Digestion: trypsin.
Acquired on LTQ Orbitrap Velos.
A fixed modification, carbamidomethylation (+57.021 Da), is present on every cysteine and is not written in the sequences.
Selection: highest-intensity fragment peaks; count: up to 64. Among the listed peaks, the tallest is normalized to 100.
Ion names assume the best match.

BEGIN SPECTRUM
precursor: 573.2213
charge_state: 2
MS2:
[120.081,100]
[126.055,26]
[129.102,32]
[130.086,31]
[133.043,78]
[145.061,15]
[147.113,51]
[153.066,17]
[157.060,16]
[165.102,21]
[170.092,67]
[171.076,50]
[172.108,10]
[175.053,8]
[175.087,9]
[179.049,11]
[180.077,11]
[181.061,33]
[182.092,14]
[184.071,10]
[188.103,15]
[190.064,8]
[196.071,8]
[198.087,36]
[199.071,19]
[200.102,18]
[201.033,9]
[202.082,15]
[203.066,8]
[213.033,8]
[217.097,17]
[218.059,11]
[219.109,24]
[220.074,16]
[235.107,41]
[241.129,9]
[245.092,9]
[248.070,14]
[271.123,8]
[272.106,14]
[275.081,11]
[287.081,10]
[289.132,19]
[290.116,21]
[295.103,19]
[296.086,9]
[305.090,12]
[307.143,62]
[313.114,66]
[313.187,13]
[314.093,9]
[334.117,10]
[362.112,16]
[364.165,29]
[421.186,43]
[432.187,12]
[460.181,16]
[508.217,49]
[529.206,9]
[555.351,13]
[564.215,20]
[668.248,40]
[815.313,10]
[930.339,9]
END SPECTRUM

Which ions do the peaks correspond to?
y(1) 147.113, y(2) 307.143, y(3) 364.165, y(4) 421.186, y(5) 508.217, y(6) 668.248, y(7) 815.313, y(8) 930.339, y(1)-H2O 129.102, y(1)-NH3 130.086, y(2)-H2O 289.132, y(2)-NH3 290.116, b(2)-H2O 198.087, b(2)-NH3 199.071, b(3)-H2O 313.114, b(4)-H2O 460.181, a(2) 188.103, prec-H2O(2+) 564.215, internal-SG 145.061, internal-SGG-H2O 184.071, internal-GC-CO 190.064, internal-SGG 202.082, internal-SD 203.066, internal-GC 218.059, internal-CS-CO 220.074, internal-CS 248.070, internal-GGC 275.081, internal-CSG-H2O 287.081, internal-CSG 305.090, internal-CSGG 362.112, imm F 120.081, imm C(cam) 133.043

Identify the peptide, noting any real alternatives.
QSDFCSGGCK, 0.99

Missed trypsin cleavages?
Zero.